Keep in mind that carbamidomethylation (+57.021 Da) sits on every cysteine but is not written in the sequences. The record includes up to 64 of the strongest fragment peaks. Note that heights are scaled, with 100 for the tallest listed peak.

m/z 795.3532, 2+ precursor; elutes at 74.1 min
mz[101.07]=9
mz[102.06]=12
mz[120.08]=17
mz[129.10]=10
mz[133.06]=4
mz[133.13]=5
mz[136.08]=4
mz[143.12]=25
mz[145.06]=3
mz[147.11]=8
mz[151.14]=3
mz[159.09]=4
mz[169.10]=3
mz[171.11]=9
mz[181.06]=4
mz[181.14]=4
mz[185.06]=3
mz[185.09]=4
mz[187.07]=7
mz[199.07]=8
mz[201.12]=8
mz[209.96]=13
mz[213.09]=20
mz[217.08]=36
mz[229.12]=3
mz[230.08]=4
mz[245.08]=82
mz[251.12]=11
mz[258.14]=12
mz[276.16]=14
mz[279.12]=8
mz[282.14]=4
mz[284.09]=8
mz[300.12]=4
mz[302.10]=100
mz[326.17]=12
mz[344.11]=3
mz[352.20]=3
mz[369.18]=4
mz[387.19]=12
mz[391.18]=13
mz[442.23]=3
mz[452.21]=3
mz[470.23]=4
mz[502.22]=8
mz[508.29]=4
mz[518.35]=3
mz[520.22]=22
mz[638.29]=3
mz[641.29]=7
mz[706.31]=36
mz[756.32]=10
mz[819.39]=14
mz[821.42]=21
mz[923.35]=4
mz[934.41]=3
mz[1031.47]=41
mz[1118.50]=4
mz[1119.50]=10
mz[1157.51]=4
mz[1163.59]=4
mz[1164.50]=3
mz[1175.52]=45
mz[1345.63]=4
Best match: DEGIGSPDIWEDEK 99%
PTMs: none
Calculated monoisotopic mass: 1588.6893 Da
Bonds covered: 12 of 13
Source protein: Transcription factor AP-4 (TFAP4, Q01664)
Location: 134-147
Order taken from the database: D1-E2
Ion assignments: 102.06 is imm. E, 129.10 is y1-H2O, 143.12 is internal GI-CO, 145.06 is internal GS, 147.11 is y1, 159.09 is imm. W, 171.11 is internal GI, 185.09 is internal SP, 187.07 is internal EG, 201.12 is internal DI-CO, 213.09 is internal PD, 217.08 is a2, 229.12 is internal DI, 245.08 is b2, 258.14 is y2-H2O, 276.16 is y2, 284.09 is b3-H2O, 300.12 is internal SPD, 302.10 is b3, 326.17 is internal PDI, 391.18 is y3, 502.22 is y4-H2O, 520.22 is y4, 641.29 is internal PDIWE, 706.31 is y5, 756.32 is internal PDIWED, 819.39 is y6, 934.41 is y7, 1031.47 is y8, 1118.50 is y9, 1157.51 is y10-H2O, 1175.52 is y10, 1345.63 is y12

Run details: The sample material stems from Homo sapiens. Experimental condition: material: T lymphocyte nuclei; extract: TiO2 phosphopeptide enrichment; silac mix: resting vs IL-2 stimulated 5 min. Proteolysis: trypsin. Note that fragmentation was by HCD.